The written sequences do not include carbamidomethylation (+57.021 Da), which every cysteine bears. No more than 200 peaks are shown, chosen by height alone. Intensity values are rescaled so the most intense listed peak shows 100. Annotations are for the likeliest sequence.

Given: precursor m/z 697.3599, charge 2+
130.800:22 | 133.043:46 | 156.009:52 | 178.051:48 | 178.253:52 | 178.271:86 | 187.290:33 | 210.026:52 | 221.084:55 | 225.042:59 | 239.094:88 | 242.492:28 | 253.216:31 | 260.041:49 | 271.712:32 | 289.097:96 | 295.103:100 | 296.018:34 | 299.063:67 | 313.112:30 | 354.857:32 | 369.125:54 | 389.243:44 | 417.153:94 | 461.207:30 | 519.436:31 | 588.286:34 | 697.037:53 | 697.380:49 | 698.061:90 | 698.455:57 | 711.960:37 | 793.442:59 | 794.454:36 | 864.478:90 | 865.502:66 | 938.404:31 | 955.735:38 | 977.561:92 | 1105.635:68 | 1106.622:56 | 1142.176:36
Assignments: [(133.043, "a1"), (289.097, "b2"), (417.153, "b3"), (793.442, "y7"), (864.478, "y8"), (977.561, "y9")]
Proposed sequence: CQQLAAYGILEK
Confidence: very likely
Close rivals: none
Modifications: only the fixed ones; Formula: C61H100N16O19S; Matched intensity: 21%; Backbone bonds with an ion: 4 of 11; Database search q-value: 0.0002; Protein match: COP9 signalosome complex subunit 4 (Cops4, O88544); Protein positions: 255-266

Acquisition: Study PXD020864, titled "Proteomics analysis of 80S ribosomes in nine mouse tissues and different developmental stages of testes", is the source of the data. Material from Mus musculus was analysed. Recorded for this sample: material: testis; time: 4 weeks postnatal; extract: 80S ribosome (monosome) proteins. The protein sample was treated with trypsin for digestion. The spectra come from Orbitrap Fusion Lumos, and fragmentation was by HCD.